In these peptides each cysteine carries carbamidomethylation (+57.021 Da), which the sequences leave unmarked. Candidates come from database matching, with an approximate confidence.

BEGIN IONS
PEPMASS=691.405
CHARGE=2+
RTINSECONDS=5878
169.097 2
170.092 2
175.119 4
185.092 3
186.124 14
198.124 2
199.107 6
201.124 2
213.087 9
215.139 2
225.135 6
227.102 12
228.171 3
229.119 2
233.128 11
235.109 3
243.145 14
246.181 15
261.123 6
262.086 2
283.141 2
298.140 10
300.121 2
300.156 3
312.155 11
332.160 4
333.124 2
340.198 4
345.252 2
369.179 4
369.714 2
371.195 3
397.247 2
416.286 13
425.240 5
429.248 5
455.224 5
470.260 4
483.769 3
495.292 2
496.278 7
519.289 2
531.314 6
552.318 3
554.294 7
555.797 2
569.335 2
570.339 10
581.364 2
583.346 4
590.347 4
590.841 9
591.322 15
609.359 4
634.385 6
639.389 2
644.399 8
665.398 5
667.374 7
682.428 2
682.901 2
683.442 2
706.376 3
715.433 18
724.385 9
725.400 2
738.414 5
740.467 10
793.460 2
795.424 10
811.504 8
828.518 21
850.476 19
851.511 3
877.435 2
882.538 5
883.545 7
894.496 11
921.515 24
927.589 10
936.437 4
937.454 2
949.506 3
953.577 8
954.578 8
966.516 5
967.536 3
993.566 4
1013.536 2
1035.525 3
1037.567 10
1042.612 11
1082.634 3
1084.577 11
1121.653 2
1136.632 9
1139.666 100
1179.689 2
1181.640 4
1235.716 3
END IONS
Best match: GGKPDVLALDAVVK
Chance of being right: 0.99
Chemical formula: C62H108N16O19; Cleavages seen: 12 of 13; Protein's organism: Aquifex aeolicus; Neutral mass: 1380.795 Da; Residues whose order the peaks leave open: none
Peak identities: 185.092 internal PD-CO, 186.124 internal GK, 201.124 internal LD-CO, 213.087 internal PD, 225.135 b3-H2O+, 228.171 y2-H2O+, 229.119 internal LD, 243.145 b3+, 246.181 y2+, 300.156 internal ALD, 312.155 internal PDV, 340.198 b4+, 345.252 y3+, 369.714 b8++, 371.195 internal ALDA, 416.286 y4+, 425.240 internal PDVL, 455.224 b5+, 483.769 b10++, 496.278 internal PDVLA, 519.289 b11++, 531.314 y5+, 554.294 b6+, 570.339 y11++, 609.359 internal PDVLAL, 634.385 y12++, 644.399 y6+, 667.374 b7+, 682.901 p-NH3++, 715.433 y7+, 738.414 b8+, 811.504 y8-NH3+, 828.518 y8+, 851.511 b9+, 927.589 y9+, 949.506 b10-NH3+, 966.516 b10+, 1037.567 b11+, 1042.612 y10+, 1121.653 y11-H2O+, 1136.632 b12+, 1139.666 y11+, 1235.716 b13+

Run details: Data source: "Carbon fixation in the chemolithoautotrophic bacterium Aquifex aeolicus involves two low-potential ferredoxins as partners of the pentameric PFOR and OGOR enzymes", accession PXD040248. Source organism: Aquifex aeolicus. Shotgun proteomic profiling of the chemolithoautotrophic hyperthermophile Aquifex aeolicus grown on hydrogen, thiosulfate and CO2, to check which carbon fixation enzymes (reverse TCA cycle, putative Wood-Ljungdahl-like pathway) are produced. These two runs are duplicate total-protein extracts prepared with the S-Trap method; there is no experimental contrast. Sample conditions: strain: VF5; material: cells; medium: SME mineral medium with thiosulfate under H2/CO2; time: late exponential phase; extract: total protein extract (5% SDS), S-Trap digestion. For digestion, trypsin was used. Precursors were fragmented using HCD; instrument: Q Exactive.